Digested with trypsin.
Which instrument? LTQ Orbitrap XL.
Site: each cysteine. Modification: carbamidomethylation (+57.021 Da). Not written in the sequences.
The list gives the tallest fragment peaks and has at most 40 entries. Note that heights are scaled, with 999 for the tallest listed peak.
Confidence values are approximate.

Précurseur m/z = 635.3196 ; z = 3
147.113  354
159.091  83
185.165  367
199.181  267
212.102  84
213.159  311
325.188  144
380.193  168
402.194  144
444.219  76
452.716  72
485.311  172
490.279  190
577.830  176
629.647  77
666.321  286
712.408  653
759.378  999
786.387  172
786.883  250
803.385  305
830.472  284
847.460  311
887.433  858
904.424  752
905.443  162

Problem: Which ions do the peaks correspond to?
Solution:
ion	m/z
y1+	147.11
y5+	666.32
y6+	803.39
y6++	402.19
y7+	904.42
y7++	452.72
b4+	490.28
b7+	759.38
b7++	380.19
b8+	887.43
b8++	444.22
b14++	786.39
prec-NH3+++	629.65
W immonium	159.09
b14++ 13C	786.88

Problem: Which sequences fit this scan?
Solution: VRFSPGDQITHFEGWK
Confidence in the match: 0.99